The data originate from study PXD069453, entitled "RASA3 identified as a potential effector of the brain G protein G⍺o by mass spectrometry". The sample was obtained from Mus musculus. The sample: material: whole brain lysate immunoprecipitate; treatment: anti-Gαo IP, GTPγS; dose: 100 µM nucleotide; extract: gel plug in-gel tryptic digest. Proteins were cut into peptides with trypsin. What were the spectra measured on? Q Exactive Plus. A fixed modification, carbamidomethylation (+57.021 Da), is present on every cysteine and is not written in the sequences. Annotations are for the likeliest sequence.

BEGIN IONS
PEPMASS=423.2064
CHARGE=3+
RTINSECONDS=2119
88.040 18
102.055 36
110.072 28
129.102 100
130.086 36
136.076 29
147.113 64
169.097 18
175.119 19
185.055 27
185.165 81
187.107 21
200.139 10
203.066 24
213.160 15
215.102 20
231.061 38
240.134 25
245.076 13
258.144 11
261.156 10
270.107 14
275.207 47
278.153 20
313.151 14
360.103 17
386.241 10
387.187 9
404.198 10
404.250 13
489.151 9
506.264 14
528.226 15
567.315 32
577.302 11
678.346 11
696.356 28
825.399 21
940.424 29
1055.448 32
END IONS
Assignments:
  147.113 y1
  275.207 y2
  404.250 y3
  567.315 y4
  696.356 y5
  825.399 y6
  940.424 y7
  1055.448 y8
  528.226 y8^2
  213.160 b2
  129.102 y1-H2O
  130.086 y1-NH3
  386.241 y3-H2O
  678.346 y5-H2O
  404.198 y6-H2O^2
  185.165 a2
  187.107 VD-CO internal
  203.066 DD-CO internal
  215.102 VD internal
  231.061 DD internal
  240.134 EK-H2O internal
  245.076 DE internal
  258.144 EK internal
  360.103 DDE internal
  88.040 imm D
  102.055 imm E
  136.076 imm Y
First choice: IVDDEEYEKK
Confidence: 99%
Other possibilities: none in contention
Mods: none | Precursor error: -0.5 ppm | Intensity explained: 80% | Residues the ladder does not order: I1-V2